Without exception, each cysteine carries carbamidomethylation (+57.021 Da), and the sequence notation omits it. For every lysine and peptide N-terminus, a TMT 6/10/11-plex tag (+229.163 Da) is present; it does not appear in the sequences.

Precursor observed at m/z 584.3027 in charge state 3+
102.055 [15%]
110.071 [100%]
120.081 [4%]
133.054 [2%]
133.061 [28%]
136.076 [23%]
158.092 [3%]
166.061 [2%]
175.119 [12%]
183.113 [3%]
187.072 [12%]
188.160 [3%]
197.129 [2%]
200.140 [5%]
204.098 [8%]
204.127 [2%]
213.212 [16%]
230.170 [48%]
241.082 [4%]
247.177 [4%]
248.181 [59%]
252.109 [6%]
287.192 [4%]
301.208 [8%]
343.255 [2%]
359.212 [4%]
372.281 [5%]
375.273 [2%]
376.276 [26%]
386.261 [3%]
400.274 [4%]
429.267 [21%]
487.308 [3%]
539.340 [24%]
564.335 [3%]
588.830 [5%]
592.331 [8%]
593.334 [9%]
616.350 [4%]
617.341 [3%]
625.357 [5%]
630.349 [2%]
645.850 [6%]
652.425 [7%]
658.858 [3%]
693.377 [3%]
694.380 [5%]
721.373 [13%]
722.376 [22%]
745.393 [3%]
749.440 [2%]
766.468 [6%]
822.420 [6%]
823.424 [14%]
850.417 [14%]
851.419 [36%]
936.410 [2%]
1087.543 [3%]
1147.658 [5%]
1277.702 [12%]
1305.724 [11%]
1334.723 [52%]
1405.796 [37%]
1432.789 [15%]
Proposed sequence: AQNSELASTANM[+15.9949]LR
Confidence in the match: strong, 90%
Modifications: oxidation on M12 | Formula: C68[13C]4H124N21[15N]O26S | Mass error: -1.1 ppm | Explained intensity: 16% | Cleavages seen: 5 of 13 | Protein match: Transcription factor Jun (JUN, P05412) | Species: Homo sapiens | Observed mass: 1749.886 Da | Order not shown by the fragments: N3-S4, E5-S8, T9-L13
Annotated peaks: {"y(1)": 175.119, "y(6)": 721.373, "b(1)": 301.208, "b(2)": 429.267, "b(4)": 630.349, "y(1)-17": 158.092, "immonium E": 102.055, "whole tag": 230.170}

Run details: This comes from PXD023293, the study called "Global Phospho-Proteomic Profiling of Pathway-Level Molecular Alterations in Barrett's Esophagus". Species of origin: Homo sapiens. The sample: material: esophageal biopsy; multiplexed: Barrett's esophagus, paired adjacent normal and non-Barrett's control biopsies. Enzyme: trypsin. Instrument: Q Exactive HF-X. Fragment peaks have been charge-reduced to 1+ wherever their charge could be determined.